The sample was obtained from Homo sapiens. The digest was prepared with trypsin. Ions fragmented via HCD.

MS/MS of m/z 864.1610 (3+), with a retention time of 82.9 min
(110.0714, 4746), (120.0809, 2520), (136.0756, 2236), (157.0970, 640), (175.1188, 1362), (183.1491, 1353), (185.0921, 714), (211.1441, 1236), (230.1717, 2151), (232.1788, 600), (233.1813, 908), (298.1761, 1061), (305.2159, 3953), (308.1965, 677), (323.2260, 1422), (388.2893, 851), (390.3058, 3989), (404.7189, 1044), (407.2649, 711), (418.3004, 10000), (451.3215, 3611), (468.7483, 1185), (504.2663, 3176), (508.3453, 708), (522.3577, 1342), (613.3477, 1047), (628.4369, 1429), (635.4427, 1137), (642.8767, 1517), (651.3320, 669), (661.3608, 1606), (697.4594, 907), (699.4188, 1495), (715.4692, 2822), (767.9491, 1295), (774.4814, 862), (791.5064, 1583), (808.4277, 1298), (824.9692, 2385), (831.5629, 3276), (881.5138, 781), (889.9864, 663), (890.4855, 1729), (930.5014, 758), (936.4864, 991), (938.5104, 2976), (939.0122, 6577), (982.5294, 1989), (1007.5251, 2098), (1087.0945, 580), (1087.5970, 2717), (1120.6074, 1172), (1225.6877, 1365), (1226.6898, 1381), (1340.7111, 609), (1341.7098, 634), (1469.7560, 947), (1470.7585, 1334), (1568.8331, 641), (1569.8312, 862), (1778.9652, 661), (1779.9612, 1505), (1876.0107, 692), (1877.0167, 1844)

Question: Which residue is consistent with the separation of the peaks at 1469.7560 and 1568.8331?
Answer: A residue mass of 99.0684, that of valine (V), matches the observed gap of 99.0771.

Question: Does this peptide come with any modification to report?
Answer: Yes, as follows: a TMTpro tag on the N-terminus and a TMTpro tag on K18.

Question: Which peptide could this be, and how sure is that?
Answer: [+304.2071]-LPLSPPLVEDSAFEPSRK[+304.2071]
Certainty: high, 99%
Other contenders: none close

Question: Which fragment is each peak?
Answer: 451.32: y1 +K[+304.2071], 791.51: y4 +PSR, 1225.69: y8, 613.35: y8^2, 1340.71: y9 +D, 1469.76: y10 +E, 1568.83: y11 +V, 1778.97: y13 +PL, 889.99: y13^2, 1876.01: y14 +P, 938.51: y14^2, 1087.09: y17^2 +PLS, 418.30: b1 +[+304.2071]-L, 628.44: b3 +PL, 715.47: b4 +S, 774.48: y4-NH3, 697.46: b4-H2O, 390.31: a1, 298.18: internal PLS, 308.20: internal PPL, 407.26: internal PPLV, 651.33: internal PPLVED, 120.08: F immonium, 305.22: intact tag, 939.01: y14^2 M+1, 1226.69: y8 M+1, 1341.71: y9 M+1, 1470.76: y10 M+1, 1569.83: y11 M+1